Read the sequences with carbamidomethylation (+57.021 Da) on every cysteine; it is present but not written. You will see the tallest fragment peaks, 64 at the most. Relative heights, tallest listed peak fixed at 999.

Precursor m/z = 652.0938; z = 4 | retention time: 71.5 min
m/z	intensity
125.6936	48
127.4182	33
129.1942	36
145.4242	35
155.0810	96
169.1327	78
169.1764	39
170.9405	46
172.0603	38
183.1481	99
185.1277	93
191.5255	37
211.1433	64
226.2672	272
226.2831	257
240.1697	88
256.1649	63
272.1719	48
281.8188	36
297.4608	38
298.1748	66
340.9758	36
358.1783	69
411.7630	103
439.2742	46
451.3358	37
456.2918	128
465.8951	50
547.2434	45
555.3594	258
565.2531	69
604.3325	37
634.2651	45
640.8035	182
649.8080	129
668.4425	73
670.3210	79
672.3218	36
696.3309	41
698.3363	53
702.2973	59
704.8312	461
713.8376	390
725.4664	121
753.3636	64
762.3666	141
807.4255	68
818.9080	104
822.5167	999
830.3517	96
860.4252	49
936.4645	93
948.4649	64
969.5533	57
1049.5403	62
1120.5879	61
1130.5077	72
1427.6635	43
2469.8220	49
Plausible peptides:
- GAPAGSHDHPTTPLSPIM(+15.99)PGIVAIPR | strong, 90%
Modifications: oxidation on M18; Monoisotopic mass: 2604.3482 Da; From protein: Uncharacterized protein (CHLRE_07g338050v5, A8JCE9); Position in protein: 33-58; Neutral mass: 2604.346 Da; Cleavage: one end was not made by the enzyme; Residues the ladder does not order: G1-H9, P10-T12, P13-L14, A23-I24, P25-R26
Fragment matches:
- 155.0810: internal-PG
- 183.1481: internal-PL-CO
- 185.1277: internal-AI
- 211.1433: internal-PL
- 272.1719: y2
- 298.1748: internal-PLS
- 358.1783: internal-PIM(+15.99)
- 411.7630: y8++
- 456.2918: y4
- 555.3594: y5
- 565.2531: b12++
- 668.4425: y6
- 670.3210: b14++
- 704.8312: b15-H2O++
- 713.8376: b15++
- 725.4664: y7
- 753.3636: b16-H2O++
- 762.3666: b16++
- 818.9080: b17++
- 822.5167: y8
- 830.3517: b9
- 969.5533: y9

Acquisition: Species in the dataset: Synechocystis sp. PCC 6803 and Chlamydomonas reinhardtii. Sample conditions: extract: co-immunoprecipitation eluate, in-gel trypsin digest. Digested with trypsin. Acquired with HCD fragmentation.